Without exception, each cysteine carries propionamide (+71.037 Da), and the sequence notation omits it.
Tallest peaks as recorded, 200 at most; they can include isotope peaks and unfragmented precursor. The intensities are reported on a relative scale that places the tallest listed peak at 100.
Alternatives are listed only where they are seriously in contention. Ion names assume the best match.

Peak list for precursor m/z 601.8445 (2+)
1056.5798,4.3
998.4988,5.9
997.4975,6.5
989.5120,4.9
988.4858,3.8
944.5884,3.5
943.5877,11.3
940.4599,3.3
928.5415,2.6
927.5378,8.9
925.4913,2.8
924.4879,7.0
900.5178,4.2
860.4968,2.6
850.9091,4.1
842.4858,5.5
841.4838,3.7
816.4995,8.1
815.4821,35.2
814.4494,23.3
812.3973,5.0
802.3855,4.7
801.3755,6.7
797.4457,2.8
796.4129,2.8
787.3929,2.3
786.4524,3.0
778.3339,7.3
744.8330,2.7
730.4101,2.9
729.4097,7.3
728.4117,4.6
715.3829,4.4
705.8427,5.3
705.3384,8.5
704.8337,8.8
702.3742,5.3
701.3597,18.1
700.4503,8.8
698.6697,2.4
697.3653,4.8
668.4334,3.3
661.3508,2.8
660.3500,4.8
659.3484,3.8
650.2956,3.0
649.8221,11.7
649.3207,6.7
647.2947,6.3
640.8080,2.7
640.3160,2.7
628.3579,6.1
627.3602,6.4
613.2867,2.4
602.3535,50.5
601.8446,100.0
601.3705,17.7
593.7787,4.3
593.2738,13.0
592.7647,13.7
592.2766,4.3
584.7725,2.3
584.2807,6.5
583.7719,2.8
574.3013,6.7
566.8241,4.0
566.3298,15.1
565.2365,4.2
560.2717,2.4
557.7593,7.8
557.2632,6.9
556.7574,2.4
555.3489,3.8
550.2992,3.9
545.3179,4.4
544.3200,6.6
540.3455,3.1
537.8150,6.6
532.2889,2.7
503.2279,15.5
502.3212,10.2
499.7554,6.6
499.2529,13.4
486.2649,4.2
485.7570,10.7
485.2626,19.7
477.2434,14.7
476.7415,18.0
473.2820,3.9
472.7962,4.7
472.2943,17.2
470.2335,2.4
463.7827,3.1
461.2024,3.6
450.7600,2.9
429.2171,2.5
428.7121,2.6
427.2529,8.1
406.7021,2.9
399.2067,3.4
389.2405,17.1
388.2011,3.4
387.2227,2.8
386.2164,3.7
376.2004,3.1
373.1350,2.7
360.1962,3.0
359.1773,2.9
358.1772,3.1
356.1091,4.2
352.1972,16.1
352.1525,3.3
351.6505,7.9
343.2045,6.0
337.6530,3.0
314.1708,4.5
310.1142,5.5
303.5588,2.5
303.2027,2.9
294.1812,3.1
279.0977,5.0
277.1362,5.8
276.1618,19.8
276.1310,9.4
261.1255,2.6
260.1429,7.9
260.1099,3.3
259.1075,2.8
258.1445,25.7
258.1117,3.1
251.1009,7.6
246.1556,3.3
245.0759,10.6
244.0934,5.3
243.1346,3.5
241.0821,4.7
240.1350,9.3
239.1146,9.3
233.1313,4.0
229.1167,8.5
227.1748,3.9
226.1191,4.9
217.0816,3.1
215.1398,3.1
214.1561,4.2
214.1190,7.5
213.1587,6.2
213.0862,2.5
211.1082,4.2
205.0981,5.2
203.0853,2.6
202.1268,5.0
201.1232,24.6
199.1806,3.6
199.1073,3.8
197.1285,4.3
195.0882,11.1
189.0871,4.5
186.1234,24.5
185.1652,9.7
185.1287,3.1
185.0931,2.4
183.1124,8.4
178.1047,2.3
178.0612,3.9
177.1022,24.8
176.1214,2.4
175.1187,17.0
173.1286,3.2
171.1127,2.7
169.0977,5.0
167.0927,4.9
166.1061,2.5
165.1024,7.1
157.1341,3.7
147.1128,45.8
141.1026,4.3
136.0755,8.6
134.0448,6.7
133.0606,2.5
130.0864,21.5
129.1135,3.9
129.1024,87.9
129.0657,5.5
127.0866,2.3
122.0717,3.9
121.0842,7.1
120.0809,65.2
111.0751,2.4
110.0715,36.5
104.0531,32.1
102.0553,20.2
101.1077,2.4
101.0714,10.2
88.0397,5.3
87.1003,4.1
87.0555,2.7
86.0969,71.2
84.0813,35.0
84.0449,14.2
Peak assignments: 147.11 y1 +K, 389.24 y3 +LE, 502.32 y4 +L, 700.45 y6 +VV, 815.48 y7 +D, 943.59 y8 +K, 472.29 y8²⁺, 537.82 y9²⁺ +M, 566.33 y10²⁺ +G, 129.07 b2 +AG, 260.11 b3 +M, 388.20 b4 +K, 503.23 b5 +D, 701.36 b7 +VV, 814.45 b8 +L, 927.54 b9 +L, 1056.58 b10 +E, 129.10 y1-H2O, 130.09 y1-NH3, 258.14 y2-H2O, 463.78 y8-NH3²⁺, 584.28 b6-H2O, 101.07 a2, 786.45 a8, 601.84 precursor²⁺, 314.17 internal DVV, 427.25 internal DVVL, 84.04 E-H2O immonium, 84.08 K-NH3 immonium, 86.10 L/I immonium, 88.04 D immonium, 101.11 K immonium, 102.06 E immonium, 104.05 M immonium, 87.10 L/I immonium M+1, 472.80 y8²⁺ M+1, 928.54 b9 M+1, 944.59 y8 M+1
Possible sequences: {"AGMKDVVLLEK": "99%"}
Mods: none
Formula: C53H95N13O16S
Monoisotopic mass: 1201.6740 Da
Error: +0.3 ppm
Matched intensity: 40%
Backbone bonds with an ion: 9 of 10
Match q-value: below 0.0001
From protein: Dimethylglycine dehydrogenase (DMGDH, F1MDJ6)
Protein's organism: Bos taurus
Measured neutral mass: 1201.674 Da
Residues whose order the peaks leave open: none
Further peaks fit a co-eluting peptide: VLM(ox)LTGVQPAR/2 at m/z 600.84, with 175.12 y1, 213.16 b2, 246.16 y2, 360.20 b3, 473.28 b4, 627.36 y6, 841.48 y8

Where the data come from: Sample species: Bos taurus. Experimental condition: strain: German Holstein; material: kidney cortex and medulla; medium: total mixed ration, 15% crude protein. Protein digestion was performed with trypsin. Acquisition was done on Q Exactive HF.